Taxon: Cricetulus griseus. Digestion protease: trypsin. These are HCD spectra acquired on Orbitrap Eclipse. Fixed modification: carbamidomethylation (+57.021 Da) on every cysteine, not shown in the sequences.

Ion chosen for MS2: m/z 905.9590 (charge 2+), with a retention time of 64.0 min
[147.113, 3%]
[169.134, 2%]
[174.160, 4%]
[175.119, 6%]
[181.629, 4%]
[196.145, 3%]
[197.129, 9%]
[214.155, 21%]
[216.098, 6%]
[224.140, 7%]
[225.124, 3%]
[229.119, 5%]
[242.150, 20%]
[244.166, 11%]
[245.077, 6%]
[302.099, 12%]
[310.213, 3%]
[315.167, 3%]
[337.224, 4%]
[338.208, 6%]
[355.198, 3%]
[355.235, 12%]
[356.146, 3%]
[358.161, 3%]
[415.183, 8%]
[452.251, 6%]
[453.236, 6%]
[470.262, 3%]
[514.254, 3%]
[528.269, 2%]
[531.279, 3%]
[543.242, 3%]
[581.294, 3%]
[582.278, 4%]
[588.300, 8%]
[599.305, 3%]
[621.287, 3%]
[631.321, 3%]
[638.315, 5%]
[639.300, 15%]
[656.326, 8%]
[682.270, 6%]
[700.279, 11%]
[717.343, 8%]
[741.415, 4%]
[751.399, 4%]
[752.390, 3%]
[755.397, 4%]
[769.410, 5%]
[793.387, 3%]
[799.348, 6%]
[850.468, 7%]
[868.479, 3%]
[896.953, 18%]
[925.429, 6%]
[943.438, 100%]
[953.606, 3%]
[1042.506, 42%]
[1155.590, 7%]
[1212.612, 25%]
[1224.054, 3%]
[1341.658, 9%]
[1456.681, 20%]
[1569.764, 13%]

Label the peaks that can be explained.
147.11 [y1 +K], 244.17 [y2 +P], 531.28 [y5 +GTE], 588.30 [y6 +G], 717.34 [y7 +E], 943.44 [y9 +PE], 1042.51 [y10 +V], 1155.59 [y11 +I], 1212.61 [y12 +G], 1341.66 [y13 +E], 1456.68 [y14 +D], 1569.76 [y15 +I], 242.15 [b2 +QL], 355.24 [b3 +I], 470.26 [b4 +D], 599.31 [b5 +E], 656.33 [b6 +G], 769.41 [b7 +I], 868.48 [b8 +V], 355.20 [y3-H2O], 514.25 [y5-NH3], 415.18 [y8-NH3²⁺], 925.43 [y9-H2O], 224.14 [b2-H2O], 225.12 [b2-NH3], 337.22 [b3-H2O], 338.21 [b3-NH3], 452.25 [b4-H2O], 453.24 [b4-NH3], 581.29 [b5-H2O], 582.28 [b5-NH3], 638.32 [b6-H2O], 639.30 [b6-NH3], 751.40 [b7-H2O], 752.39 [b7-NH3], 850.47 [b8-H2O], 214.16 [a2], 741.42 [a7], 896.95 [prec-H2O²⁺], 169.13 [int VP-CO], 197.13 [int VP], 216.10 [int GGT], 229.12 [int ID], 245.08 [int DE], 302.10 [int DEG], 310.21 [int IVP], 356.15 [int PEE], 358.16 [int IDE]

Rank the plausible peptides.
QLIDEGIVPEEGGTEPK 99%

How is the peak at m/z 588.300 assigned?
That's y6 at m/z 588.300, in other words the last 6 residues (GGTEPK), charge 1+.